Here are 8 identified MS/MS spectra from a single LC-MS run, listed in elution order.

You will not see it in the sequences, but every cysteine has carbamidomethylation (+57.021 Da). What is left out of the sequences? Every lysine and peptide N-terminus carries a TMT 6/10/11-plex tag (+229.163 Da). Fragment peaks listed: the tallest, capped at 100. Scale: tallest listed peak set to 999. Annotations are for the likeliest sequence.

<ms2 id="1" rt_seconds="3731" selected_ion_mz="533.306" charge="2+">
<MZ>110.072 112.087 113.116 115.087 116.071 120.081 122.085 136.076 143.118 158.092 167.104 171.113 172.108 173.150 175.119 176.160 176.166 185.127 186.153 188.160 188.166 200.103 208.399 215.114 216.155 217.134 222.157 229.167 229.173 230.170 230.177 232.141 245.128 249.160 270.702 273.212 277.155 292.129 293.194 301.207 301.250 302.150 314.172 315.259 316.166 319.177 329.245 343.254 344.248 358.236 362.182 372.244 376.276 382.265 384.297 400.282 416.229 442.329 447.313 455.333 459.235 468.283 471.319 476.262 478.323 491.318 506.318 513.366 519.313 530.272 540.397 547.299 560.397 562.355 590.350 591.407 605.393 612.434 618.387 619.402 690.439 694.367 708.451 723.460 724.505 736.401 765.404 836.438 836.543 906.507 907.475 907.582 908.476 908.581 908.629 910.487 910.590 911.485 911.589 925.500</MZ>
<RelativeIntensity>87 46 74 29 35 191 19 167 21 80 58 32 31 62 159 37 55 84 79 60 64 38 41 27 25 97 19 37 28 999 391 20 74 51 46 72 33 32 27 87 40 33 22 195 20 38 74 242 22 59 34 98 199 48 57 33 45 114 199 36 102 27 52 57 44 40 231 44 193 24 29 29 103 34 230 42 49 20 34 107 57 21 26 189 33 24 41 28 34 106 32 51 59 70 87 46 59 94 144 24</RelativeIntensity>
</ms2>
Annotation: 230.17 [whole tag], 590.35 [b4], 519.31 [b3], 120.08 [Imm-F], 175.12 [y1], 459.24 [y4-NH3], 372.24 [b2], 301.21 [b1], 158.09 [y1-NH3], 273.21 [a1], 476.26 [y4], 112.09 [Imm-R-NH3], 765.40 [y7], 491.32 [a3], 562.36 [a4], 362.18 [y3-NH3], 547.30 [y5], 215.11 [y2-NH3], 530.27 [y5-NH3], 344.25 [a2], 694.37 [y6], 232.14 [y2]
Top hit: AAFAPFGR (high, 99%)

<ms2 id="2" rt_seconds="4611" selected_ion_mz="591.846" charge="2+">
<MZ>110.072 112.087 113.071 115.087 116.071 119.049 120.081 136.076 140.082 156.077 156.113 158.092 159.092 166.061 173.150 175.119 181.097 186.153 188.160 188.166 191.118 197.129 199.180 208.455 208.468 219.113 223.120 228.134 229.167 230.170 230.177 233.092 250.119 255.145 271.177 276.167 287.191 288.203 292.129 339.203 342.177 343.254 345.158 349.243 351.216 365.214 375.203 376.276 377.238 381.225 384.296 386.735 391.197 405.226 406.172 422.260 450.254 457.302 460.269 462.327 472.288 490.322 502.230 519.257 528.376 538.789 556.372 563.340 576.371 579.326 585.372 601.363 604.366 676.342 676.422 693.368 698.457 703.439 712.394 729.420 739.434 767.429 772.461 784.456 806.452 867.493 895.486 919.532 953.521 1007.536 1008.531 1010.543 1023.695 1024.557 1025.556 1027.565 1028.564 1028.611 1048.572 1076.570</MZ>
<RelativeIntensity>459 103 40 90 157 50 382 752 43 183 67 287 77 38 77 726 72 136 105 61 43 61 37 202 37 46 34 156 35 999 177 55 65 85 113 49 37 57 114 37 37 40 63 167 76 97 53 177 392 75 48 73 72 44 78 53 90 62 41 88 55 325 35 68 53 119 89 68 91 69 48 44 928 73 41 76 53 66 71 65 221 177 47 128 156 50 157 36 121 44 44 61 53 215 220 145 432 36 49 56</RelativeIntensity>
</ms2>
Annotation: 230.17 [whole tag], 604.37 [b3], 136.08 [Imm-Y], 175.12 [y1], 377.24 [b1], 120.08 [Imm-F], 490.32 [b2], 158.09 [y1-NH3], 739.43 [a4], 767.43 [b4], 349.24 [a1], 895.49 [b5], 806.45 [y6], 271.18 [y2-NH3], 112.09 [Imm-R-NH3], 576.37 [a3], 462.33 [a2], 406.17 [internal NYQ], 693.37 [y5], 676.34 [y5-NH3], 391.20 [internal LNY], 579.33 [y4], 519.26 [internal LNYQ], 288.20 [y2], 867.49 [a5]
Top hit: FLNYQLR (high, 98%)

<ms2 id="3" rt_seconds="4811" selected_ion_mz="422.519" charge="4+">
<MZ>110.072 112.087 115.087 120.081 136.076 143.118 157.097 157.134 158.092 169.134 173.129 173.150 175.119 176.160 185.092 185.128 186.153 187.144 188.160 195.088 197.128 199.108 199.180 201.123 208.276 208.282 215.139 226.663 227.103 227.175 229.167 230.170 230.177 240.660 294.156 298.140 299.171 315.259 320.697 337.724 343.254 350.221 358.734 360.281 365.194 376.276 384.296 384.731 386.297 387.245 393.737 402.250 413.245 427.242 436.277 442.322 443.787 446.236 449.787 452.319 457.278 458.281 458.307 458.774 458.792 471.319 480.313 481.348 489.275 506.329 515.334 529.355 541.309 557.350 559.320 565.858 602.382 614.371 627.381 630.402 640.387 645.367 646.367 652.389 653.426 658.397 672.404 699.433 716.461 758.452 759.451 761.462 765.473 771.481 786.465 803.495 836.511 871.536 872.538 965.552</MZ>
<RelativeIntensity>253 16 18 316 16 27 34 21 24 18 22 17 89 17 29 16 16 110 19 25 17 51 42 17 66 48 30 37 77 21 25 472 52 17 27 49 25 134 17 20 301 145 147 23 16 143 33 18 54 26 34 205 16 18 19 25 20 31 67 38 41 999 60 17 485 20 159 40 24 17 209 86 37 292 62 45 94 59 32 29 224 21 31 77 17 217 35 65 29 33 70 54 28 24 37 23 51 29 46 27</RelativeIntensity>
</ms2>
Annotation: 458.28 [b2], 458.79 [y6++], 230.17 [whole tag], 343.25 [b1], 557.35 [b3], 640.39 [b4-H2O], 658.40 [b4], 515.33 [y7++], 402.25 [y5++], 358.73 [y4++], 350.22 [y4-NH3++], 376.28 [y1], 315.26 [a1], 187.14 [internal TI-CO], 602.38 [y3-NH3], 529.36 [a3], 449.79 [y6-H2O++], 699.43 [y4-NH3], 565.86 [y8++], 199.18 [internal IL-CO], 786.47 [y5-NH3], 157.10 [internal SP-CO], 393.74 [y5-NH3++], 215.14 [internal TI], 716.46 [y4], 185.09 [internal SP], 630.40 [a4], 771.48 [b5], 803.50 [y5], 173.13 [internal VT-CO], 227.18 [internal IL], 197.13 [internal TI-H2O], 201.12 [internal VT], 506.33 [y7-H2O++], 112.09 [Imm-R-NH3]
Top hit: LDVTILSPSRK (high, 99%)

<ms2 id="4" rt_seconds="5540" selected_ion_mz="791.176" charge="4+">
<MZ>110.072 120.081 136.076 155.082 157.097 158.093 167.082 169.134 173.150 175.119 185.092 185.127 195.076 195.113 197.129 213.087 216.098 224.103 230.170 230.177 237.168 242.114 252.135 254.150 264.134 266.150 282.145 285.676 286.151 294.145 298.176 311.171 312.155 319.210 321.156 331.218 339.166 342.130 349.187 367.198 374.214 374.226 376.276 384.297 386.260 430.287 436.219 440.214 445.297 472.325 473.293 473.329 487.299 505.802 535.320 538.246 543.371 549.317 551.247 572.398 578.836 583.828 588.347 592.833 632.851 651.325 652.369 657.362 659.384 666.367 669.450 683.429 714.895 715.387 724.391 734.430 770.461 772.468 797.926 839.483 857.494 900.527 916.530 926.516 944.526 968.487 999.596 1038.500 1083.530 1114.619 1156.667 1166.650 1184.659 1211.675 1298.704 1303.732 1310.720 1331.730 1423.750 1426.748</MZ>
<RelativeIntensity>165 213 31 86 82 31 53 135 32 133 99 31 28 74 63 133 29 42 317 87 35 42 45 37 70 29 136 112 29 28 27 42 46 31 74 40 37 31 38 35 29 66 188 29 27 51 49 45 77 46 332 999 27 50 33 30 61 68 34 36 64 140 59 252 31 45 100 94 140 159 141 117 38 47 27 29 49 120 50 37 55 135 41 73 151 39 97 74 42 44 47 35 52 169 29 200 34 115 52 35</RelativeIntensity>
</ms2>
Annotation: 230.17 [whole tag], 592.83 [b9++], 120.08 [Imm-F], 1303.73 [a10], 1211.68 [y11], 666.37 [b10++], 583.83 [b9-H2O++], 659.38 [y6], 282.15 [internal PPS], 900.53 [y8], 175.12 [y1], 772.47 [y7], 1331.73 [b10], 999.60 [y9], 657.36 [b10-H2O++], 264.13 [internal PPS-H2O], 549.32 [b8++], 588.35 [y5], 1184.66 [b9], 505.80 [b7++], 797.93 [b13-H2O++], 436.22 [internal PPSPG], 1156.67 [a9], 312.16 [internal PDV], 440.21 [internal PDVQ], 252.14 [internal PGP], 1114.62 [y10], 242.11 [internal SPG], 224.10 [internal SPG-H2O], 714.90 [b11++], 339.17 [internal PSPG], 1166.65 [b9-H2O], 551.25 [internal PGPSPD], 158.09 [y1-NH3], 286.15 [y2-NH3], 374.21 [y3], 1298.70 [y12], 487.30 [y4]
Top hit: LRPQSAQSSFPPSPGPSPDVQLATLAQR (high, 99%)

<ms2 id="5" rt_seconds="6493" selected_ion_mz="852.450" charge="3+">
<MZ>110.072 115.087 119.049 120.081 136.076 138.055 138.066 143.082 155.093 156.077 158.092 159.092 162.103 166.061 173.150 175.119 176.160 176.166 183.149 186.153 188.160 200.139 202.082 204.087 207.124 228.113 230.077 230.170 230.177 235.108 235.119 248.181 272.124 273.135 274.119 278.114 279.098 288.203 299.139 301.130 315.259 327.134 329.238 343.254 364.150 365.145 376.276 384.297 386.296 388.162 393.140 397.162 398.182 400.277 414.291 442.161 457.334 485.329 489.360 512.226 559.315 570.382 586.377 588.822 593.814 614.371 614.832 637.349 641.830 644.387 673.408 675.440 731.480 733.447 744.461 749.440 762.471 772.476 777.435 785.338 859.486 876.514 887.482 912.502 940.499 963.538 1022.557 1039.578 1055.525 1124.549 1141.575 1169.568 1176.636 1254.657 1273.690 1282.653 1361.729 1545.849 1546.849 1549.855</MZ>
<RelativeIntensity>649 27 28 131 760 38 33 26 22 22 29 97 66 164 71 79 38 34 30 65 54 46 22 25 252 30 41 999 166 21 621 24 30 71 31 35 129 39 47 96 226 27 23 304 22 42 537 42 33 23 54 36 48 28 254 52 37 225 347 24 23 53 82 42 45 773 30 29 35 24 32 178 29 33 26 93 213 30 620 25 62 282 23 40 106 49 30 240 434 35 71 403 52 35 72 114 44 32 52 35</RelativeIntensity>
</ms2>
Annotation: 230.17 [whole tag], 614.37 [b4], 136.08 [Imm-Y], 110.07 [Imm-H], 235.12 [internal PH], 777.44 [b5], 376.28 [y1], 1055.53 [b7], 1169.57 [b8], 489.36 [y2], 343.25 [b1], 876.51 [y5], 414.29 [b2], 207.12 [internal PH-CO], 1039.58 [y6], 315.26 [a1], 485.33 [b3], 762.47 [y4], 675.44 [y3], 279.10 [internal YD], 1282.65 [b9], 940.50 [b6], 159.09 [Imm-W], 301.13 [internal HY], 749.44 [a5], 586.38 [a4], 1273.69 [y8], 273.14 [internal HY-CO], 1141.58 [a8], 859.49 [y5-NH3], 393.14 [internal YDN], 442.16 [internal YYD], 1176.64 [y7], 398.18 [internal PHY], 299.14 [internal YY-CO], 365.15 [internal YNS], 588.82 [y7++], 230.08 [internal DN], 912.50 [a6], 457.33 [a3], 1254.66 [a9], 278.11 [internal YN], 386.30 [a2], 274.12 [internal SW], 1022.56 [y6-NH3], 272.12 [internal AAE], 637.35 [y8++], 115.09 [internal AA-CO], 327.13 [internal YY], 143.08 [internal AA], 744.46 [y4-H2O], 785.34 [internal PHYNSW], 512.23 [internal PHYN], 388.16 [internal NSW], 364.15 [internal AEY], 202.08 [internal NS]
Top hit: IAAEYYDNLPHYNSWIK (high, 99%)

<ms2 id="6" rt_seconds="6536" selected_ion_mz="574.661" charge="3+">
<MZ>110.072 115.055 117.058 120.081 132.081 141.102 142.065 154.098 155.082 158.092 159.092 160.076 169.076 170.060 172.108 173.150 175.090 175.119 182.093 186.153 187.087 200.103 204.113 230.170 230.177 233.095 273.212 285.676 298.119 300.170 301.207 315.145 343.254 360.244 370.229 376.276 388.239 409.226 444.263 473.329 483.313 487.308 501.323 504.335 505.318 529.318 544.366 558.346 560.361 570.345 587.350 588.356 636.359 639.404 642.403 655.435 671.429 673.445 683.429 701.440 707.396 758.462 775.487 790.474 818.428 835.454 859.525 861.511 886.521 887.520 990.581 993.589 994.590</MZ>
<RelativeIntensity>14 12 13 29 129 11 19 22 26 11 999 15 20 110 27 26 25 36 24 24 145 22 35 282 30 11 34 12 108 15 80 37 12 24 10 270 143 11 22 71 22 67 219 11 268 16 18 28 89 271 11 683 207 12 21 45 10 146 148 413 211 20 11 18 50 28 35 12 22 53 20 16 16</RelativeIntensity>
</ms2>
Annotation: 159.09 [Imm-W], 588.36 [b4], 701.44 [b5], 230.17 [whole tag], 570.35 [b4-H2O], 376.28 [y1], 505.32 [y2], 501.32 [b3], 707.40 [y4], 636.36 [y3], 683.43 [b5-H2O], 673.45 [a5], 388.24 [b2], 560.36 [a4], 301.21 [b1], 473.33 [a3], 487.31 [y2-H2O], 887.52 [b6], 818.43 [y5-NH3], 315.15 [internal WQ], 859.53 [a6], 273.21 [a1], 835.45 [y5], 172.11 [internal QA-CO], 360.24 [a2], 483.31 [b3-H2O], 200.10 [internal QA], 300.17 [internal LW], 409.23 [y5-H2O++], 370.23 [b2-H2O]
Top hit: ASLSLWQAMEK (high, 99%)

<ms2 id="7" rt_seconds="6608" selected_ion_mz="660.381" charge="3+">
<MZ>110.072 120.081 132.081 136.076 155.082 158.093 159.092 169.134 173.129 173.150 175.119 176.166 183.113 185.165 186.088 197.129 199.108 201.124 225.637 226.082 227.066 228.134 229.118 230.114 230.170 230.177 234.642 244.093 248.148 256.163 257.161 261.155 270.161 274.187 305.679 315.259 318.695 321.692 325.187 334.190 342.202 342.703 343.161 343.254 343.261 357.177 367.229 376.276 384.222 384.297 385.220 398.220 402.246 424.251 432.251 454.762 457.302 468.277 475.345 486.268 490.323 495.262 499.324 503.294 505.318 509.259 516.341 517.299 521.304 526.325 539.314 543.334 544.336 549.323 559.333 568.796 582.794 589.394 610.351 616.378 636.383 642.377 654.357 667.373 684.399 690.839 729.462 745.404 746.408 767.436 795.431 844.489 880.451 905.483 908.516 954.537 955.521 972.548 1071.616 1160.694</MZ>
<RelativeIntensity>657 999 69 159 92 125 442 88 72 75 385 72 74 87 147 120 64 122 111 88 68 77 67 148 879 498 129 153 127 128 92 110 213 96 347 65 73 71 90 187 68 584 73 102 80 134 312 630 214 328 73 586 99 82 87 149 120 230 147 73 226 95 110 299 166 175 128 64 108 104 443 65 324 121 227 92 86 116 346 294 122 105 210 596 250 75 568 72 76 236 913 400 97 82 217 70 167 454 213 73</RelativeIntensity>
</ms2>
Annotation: 795.43 [b6], 230.17 [whole tag], 110.07 [Imm-H], 667.37 [b5], 398.22 [b6++], 729.46 [y6], 972.55 [y8], 539.31 [b3], 844.49 [y7], 175.12 [y1], 305.68 [b4++], 610.35 [b4], 367.23 [b1], 503.29 [y4], 616.38 [y5], 767.44 [a6], 468.28 [b2], 908.52 [b7], 270.16 [b3++], 1071.62 [y9], 334.19 [b5++], 955.52 [y8-NH3], 244.09 [internal QD], 454.76 [b7++], 230.11 [internal TQ], 186.09 [internal GQ], 357.18 [internal QDL], 234.64 [b2++], 158.09 [y1-NH3], 201.12 [internal DL-CO], 225.64 [b2-H2O++], 261.16 [b3-H2O++], 521.30 [b3-H2O], 402.25 [y3], 274.19 [y2], 257.16 [y2-NH3], 325.19 [b5-H2O++], 228.13 [internal VQ], 486.27 [y4-NH3], 385.22 [y3-NH3], 343.16 [internal VQD], 954.54 [y8-H2O], 342.20 [internal DLL], 229.12 [internal DL]
Top hit: HTAAGQLVQDLLTQVR (high, 99%)

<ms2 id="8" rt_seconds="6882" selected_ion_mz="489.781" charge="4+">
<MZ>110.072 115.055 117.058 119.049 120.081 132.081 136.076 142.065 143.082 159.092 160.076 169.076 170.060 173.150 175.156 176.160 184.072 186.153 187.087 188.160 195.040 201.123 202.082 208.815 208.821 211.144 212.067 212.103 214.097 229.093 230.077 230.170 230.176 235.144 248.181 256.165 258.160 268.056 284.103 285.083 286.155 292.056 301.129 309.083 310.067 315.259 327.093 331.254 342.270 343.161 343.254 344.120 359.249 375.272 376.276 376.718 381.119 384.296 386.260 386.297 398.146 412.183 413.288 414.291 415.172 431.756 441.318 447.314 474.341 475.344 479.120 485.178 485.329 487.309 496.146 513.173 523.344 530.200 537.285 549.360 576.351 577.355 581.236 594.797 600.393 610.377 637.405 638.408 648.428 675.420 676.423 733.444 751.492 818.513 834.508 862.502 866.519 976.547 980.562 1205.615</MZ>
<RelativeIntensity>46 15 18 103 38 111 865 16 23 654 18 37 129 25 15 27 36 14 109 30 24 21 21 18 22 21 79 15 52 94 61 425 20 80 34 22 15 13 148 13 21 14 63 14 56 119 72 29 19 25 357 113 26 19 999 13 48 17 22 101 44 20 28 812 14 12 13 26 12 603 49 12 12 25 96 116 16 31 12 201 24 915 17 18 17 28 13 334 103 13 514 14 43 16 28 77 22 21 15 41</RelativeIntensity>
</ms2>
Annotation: 376.28 [y1], 577.36 [b3], 136.08 [Imm-Y], 414.29 [b2], 159.09 [Imm-W], 475.34 [y2], 676.42 [b4], 230.17 [whole tag], 343.25 [b1], 638.41 [y3], 549.36 [a3], 315.26 [a1], 344.12 [internal NND], 648.43 [a4], 386.30 [a2], 229.09 [internal NN], 862.50 [b5], 301.13 [internal WN], 230.08 [internal ND], 751.49 [y4], 1205.62 [b8], 530.20 [internal WNND], 834.51 [a5], 359.25 [y1-NH3], 343.16 [internal NDI], 866.52 [y5], 976.55 [b6], 286.16 [internal VW], 202.08 [internal ND-CO], 258.16 [internal VW-CO], 980.56 [y6], 415.17 [internal WNN]
Top hit: LAYVWNNDIYVK (high, 99%)

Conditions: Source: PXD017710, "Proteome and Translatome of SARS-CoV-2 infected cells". The sample was sourced from Homo sapiens. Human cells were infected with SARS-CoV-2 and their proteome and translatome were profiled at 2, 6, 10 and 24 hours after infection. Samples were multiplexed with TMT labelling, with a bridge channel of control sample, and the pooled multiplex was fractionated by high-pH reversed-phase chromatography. The sample: run type: fraction series; material: cells; fraction: 7. Proteins were proteolysed with trypsin. Data were collected with HCD fragmentation on Q Exactive HF.